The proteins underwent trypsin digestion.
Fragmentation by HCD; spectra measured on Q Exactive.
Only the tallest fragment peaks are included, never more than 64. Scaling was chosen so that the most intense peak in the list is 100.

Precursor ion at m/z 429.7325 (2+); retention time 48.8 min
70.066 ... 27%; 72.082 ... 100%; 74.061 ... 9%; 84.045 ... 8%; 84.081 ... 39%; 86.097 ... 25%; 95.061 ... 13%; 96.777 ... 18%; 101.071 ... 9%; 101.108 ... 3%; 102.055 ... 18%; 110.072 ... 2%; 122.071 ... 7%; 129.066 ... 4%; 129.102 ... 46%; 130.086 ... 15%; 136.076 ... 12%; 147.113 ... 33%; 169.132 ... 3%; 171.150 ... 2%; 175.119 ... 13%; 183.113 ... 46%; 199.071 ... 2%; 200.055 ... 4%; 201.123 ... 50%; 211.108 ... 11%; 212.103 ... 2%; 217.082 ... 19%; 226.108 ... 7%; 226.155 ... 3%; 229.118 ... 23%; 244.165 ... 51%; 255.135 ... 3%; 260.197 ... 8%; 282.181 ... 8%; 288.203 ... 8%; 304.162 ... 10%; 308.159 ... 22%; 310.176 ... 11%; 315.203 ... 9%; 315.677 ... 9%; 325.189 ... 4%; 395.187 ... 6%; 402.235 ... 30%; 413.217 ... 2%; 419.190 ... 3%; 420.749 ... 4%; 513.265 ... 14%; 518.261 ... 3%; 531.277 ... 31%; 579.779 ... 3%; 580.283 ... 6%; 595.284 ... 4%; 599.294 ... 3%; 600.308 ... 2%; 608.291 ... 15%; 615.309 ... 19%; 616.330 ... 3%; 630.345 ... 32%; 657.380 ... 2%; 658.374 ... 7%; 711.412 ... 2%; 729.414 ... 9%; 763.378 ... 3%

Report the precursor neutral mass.
With 1.00728 as the proton mass, (m/z − 1.00728) × 2 = 857.450 Da.

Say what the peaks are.
| m/z | ion |
|---|---|
| 147.113 | y1 |
| 244.165 | y2 |
| 315.203 | y3 |
| 402.235 | y4 |
| 531.277 | y5 |
| 630.345 | y6 |
| 315.677 | y6++ |
| 729.414 | y7 |
| 229.118 | b2 |
| 129.102 | y1-H2O |
| 130.086 | y1-NH3 |
| 226.155 | y2-H2O |
| 513.265 | y5-H2O |
| 211.108 | b2-H2O |
| 310.176 | b3-H2O |
| 102.055 | a1 |
| 201.123 | a2 |
| 199.071 | int ES-H2O |
| 217.082 | int ES |
| 70.066 | imm(P) |
| 72.082 | imm(V) |
| 84.045 | imm(E-H2O) |
| 84.081 | imm(K-NH3) |
| 101.108 | imm(K) |

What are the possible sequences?
EVVESAPK
Probability correct: 99%

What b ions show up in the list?
b2.

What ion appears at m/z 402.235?
m/z 402.235 is assigned as y4, that is, the last 4 residues (SAPK), charge 1+.

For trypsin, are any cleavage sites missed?
Zero.

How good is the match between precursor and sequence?
The calculated m/z comes out at 429.7320, for an error of +1.2 ppm.